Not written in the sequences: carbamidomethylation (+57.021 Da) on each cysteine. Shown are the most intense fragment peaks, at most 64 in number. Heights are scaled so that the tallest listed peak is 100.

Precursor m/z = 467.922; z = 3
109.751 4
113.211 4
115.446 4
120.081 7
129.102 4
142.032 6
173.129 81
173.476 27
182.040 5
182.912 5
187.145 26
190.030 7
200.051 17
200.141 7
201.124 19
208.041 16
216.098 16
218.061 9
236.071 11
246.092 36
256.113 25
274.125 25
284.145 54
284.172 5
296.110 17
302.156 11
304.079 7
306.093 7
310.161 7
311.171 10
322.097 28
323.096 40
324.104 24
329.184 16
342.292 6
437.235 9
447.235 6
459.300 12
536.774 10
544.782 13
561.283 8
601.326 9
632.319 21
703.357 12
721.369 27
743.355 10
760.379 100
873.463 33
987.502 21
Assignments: y3 +HYK at 447.24, y4 +N at 561.28, y5 +A at 632.32, y6 +A at 703.36, y7 +G at 760.38, y8 +L at 873.46, y8++ at 437.24, y9 +N at 987.50, y10++ +T at 544.78, y11++ +I at 601.33, b2 +SL at 201.12, y1-H2O at 129.10, y7-NH3 at 743.36, a2 at 173.13, internal-ITN-H2O at 311.17, internal-ITN at 329.18
Best match: SLITNLGAANHYK
Assignment confidence: 0.99
Runners-up: none found
Modified residues: none; Molecular formula: C62H100N18O19; Monoisotopic mass: 1400.7412 Da; Matched intensity: 42%; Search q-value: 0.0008; From protein: Adenosine kinase (ado1, B6JXE2); Position in protein: 129-141; Organism: Schizosaccharomyces japonicus; Observed mass: 1400.744 Da

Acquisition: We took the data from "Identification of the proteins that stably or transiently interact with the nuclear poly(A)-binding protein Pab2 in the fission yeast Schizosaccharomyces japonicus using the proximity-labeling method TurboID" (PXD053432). The sample under study is from Schizosaccharomyces japonicus. Enzymatic digestion was performed using trypsin. Instrument: Orbitrap Fusion; fragmentation: HCD.